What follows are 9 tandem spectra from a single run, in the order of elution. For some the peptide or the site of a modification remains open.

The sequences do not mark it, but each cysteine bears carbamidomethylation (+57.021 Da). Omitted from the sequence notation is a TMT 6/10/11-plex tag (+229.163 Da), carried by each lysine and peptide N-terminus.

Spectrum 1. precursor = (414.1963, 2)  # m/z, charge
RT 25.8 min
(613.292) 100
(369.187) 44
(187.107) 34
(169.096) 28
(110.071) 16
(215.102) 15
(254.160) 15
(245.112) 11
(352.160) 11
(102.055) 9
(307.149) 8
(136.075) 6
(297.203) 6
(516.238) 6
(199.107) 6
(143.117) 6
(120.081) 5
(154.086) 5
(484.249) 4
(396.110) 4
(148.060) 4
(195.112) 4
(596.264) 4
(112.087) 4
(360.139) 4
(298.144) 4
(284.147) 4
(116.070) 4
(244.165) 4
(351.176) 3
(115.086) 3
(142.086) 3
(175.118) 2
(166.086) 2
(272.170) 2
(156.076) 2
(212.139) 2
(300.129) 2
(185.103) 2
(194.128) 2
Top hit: unassigned
Measured neutral mass: 826.378 Da

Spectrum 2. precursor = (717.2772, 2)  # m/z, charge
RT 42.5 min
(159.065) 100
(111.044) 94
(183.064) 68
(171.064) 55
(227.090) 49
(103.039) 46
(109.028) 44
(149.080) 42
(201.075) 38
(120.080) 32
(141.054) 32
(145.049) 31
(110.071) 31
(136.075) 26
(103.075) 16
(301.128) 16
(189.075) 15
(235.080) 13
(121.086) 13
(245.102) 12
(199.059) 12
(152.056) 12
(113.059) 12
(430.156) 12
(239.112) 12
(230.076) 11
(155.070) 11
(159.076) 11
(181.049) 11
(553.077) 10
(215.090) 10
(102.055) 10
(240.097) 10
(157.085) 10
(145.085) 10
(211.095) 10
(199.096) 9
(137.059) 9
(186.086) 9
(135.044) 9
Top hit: unassigned
Measured neutral mass: 1432.540 Da

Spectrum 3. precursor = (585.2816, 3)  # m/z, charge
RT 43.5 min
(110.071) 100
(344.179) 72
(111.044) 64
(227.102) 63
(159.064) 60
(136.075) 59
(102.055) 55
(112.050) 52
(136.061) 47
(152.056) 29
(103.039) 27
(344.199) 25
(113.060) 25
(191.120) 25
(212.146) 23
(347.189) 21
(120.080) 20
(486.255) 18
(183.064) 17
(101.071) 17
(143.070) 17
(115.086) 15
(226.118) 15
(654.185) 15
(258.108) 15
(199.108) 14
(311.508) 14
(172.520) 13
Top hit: unassigned
Measured neutral mass: 1752.823 Da

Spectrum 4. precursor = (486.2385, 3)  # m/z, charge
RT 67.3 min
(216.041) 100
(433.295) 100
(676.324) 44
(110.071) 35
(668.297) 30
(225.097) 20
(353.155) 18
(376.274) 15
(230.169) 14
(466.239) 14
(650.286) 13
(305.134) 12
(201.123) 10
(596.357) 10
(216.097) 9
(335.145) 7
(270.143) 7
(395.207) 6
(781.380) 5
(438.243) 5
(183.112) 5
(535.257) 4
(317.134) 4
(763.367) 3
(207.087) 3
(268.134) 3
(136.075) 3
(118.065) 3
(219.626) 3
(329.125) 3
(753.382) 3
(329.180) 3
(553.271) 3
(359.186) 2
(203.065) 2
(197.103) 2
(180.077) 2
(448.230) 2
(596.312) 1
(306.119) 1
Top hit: no reliable match
Measured neutral mass: 1455.694 Da

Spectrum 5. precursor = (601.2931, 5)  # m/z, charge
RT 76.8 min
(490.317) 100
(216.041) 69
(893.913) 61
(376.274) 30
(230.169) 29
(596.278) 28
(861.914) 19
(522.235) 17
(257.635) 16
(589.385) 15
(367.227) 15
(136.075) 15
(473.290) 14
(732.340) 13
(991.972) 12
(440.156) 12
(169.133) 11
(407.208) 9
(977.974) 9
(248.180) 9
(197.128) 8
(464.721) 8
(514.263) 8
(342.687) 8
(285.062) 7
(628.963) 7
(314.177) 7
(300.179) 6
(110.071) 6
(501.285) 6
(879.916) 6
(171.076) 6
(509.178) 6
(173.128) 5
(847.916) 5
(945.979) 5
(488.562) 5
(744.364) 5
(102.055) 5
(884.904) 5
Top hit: HM[Oxidation]LGEDDYTRPPEPVY[Phospho]STVNK
Estimated confidence: 90%
Molecular formula: C123[13C]8H203N30[15N]2O44PS
Calculated monoisotopic mass: 3001.4298 Da
Backbone bonds with an ion: 13 of 20
Measured neutral mass: 3001.429 Da
Ions assigned: 376.274 y_1, 490.317 y_2, 589.385 y_3, 367.227 b_1, 514.263 b_2, 257.635 b_2^2, 314.177 b_3^2, 342.687 b_4^2, 407.208 b_5^2, 464.721 b_6^2, 522.235 b_7^2, 732.340 b_10^2, 488.562 b_10^3, 893.913 b_13^2, 596.278 b_13^3, 991.972 b_15^2, 473.290 y_2-NH3, 884.904 b_13-H2O^2, 169.133 internal PV-CO, 197.128 internal PV, 440.156 internal PVY[Phospho], 102.055 E immonium, 110.071 H immonium, 136.075 Y immonium, 216.041 Y(ph) immonium, 230.169 whole tag

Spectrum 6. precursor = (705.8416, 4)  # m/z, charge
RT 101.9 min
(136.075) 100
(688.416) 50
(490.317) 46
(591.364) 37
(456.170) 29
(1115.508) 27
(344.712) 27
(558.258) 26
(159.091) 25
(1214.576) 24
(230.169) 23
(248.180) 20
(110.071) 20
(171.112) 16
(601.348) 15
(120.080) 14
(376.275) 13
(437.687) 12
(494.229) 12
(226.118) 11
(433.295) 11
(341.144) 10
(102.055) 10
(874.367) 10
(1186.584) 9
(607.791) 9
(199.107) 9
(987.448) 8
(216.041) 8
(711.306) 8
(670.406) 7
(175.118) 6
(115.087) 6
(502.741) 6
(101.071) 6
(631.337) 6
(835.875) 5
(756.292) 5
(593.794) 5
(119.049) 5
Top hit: TY[Phospho]HYLQVPQDDWGGYPTGGK
Estimated confidence: 85%
Could also be: TYHY[Phospho]LQVPQDDWGGYPTGGK (confidence 15%)
Molecular formula: C121[13C]8H185N28[15N]2O39P
Calculated monoisotopic mass: 2819.3362 Da
Backbone bonds with an ion: 10 of 19
Measured neutral mass: 2819.337 Da
Ions assigned (best match): 376.275 y_1, 433.295 y_2, 490.317 y_3, 591.364 y_4, 688.416 y_5, 344.712 y_5^2, 711.306 b_3, 874.367 b_4, 437.687 b_4^2, 987.448 b_5, 494.229 b_5^2, 1115.508 b_6, 558.258 b_6^2, 1214.576 b_7, 607.791 b_7^2, 670.406 y_5-H2O, 1186.584 a_7, 171.112 internal PT-CO, 199.107 internal PT, 226.118 internal PQ, 341.144 internal PQD, 456.170 internal PQDD, 101.071 Q immonium, 110.071 H immonium, 136.075 Y immonium, 159.091 W immonium, 216.041 Y(ph) immonium, 230.169 whole tag

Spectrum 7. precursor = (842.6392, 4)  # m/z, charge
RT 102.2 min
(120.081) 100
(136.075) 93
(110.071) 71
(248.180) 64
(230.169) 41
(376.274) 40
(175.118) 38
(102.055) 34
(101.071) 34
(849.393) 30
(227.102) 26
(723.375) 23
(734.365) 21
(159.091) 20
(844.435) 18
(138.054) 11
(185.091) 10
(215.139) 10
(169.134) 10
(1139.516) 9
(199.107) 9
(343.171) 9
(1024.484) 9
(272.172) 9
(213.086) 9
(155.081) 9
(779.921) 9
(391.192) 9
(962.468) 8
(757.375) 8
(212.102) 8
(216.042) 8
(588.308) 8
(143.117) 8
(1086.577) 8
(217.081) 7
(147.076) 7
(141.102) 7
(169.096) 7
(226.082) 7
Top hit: AEAEKAEEELEEDDDDELDETLSER
Estimated confidence: 90%
Molecular formula: C132[13C]8H221N31[15N]2O62
Calculated monoisotopic mass: 3366.5364 Da
Backbone bonds with an ion: 8 of 24
Measured neutral mass: 3366.528 Da
Ions assigned: 175.118 y_1, 391.192 y_3, 734.365 y_6, 849.393 y_7, 962.468 y_8, 723.375 b_9^2, 779.921 b_10^2, 844.435 b_11^2, 102.055 E immonium, 230.169 whole tag

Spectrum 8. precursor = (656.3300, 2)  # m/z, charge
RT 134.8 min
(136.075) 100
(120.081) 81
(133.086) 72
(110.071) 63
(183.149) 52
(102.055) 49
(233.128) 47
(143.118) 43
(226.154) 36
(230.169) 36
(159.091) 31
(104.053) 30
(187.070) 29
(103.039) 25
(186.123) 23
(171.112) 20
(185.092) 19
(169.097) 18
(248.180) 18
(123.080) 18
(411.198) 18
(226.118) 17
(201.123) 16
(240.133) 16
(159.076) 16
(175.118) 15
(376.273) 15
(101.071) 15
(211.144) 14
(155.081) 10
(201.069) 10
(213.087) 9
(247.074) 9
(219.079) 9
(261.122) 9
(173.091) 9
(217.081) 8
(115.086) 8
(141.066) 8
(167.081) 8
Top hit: no confident match
Measured neutral mass: 1310.645 Da

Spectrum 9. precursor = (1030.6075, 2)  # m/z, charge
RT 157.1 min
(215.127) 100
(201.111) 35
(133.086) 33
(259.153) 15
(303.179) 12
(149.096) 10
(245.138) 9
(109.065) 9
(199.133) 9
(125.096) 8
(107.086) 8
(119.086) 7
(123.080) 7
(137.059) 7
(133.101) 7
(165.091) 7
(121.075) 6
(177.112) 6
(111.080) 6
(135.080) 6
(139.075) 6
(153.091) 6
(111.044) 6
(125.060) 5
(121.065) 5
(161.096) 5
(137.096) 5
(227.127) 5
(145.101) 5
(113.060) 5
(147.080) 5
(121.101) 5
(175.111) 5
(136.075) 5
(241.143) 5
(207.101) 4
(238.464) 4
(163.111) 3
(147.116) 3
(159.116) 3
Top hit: no confident match
Measured neutral mass: 2059.200 Da

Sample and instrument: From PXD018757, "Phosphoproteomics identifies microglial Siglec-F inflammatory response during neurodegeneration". This one is from Mus musculus. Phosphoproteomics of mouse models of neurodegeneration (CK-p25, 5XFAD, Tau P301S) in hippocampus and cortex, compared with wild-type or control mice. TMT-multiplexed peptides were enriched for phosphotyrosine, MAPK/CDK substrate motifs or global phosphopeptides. Sample details: method: TMT labelled, phosphopeptide enrichment, LC-MS/MS; extract: phosphotyrosine enrichment. Digest: trypsin. Fragmented using HCD.